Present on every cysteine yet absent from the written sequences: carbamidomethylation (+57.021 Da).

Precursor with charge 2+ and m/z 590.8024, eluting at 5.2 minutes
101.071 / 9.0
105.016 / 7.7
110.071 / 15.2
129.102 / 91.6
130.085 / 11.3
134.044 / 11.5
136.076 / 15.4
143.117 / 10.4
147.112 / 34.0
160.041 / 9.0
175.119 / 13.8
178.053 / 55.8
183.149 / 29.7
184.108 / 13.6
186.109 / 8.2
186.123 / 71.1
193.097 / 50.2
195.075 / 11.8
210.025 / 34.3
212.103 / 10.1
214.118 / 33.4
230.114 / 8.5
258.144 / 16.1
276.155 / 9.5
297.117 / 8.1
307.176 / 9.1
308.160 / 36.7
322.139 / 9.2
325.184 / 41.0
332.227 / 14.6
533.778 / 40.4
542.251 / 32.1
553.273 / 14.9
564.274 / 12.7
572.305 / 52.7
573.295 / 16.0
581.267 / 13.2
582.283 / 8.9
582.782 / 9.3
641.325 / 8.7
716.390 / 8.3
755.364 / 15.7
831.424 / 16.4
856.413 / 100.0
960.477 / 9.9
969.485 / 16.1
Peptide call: NPITNVHEEK
ID confidence: secure, 99%
Other candidates: none in contention
Calculated mass: 1179.5884 Da
Mass error: +1.6 ppm
Bonds covered: 8 of 9
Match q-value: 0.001
Stretches of unproven order: H7-E8
Peaks accounted for:
m/z 856.413: y7
m/z 129.102: y1-H2O
m/z 186.123: internal-NV-CO
m/z 325.184: b3
m/z 533.778: y9²⁺
m/z 308.160: b3-NH3
m/z 147.112: y1
m/z 214.118: internal-NV
m/z 542.251: y4
m/z 969.485: y8
m/z 258.144: y2-H2O
m/z 755.364: y6
m/z 110.071: immonium H
m/z 184.108: a2
m/z 195.075: b2-NH3
m/z 130.085: y1-NH3
m/z 212.103: b2
m/z 276.155: y2
m/z 582.782: precursor-NH3²⁺+i
m/z 307.176: b3-H2O
m/z 582.283: precursor-NH3²⁺
m/z 641.325: y5

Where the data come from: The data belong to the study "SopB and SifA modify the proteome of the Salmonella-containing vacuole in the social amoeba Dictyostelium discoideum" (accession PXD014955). Organisms in this study: Dictyostelium discoideum and Salmonella enterica subsp. enterica serovar Typhimurium str. 14028S. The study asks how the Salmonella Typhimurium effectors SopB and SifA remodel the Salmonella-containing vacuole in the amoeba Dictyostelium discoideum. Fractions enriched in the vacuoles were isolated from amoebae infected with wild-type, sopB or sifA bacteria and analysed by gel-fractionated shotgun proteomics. Experimental condition: fraction: gel slice 1. The digesting enzyme was trypsin. Setup: Q Exactive, HCD.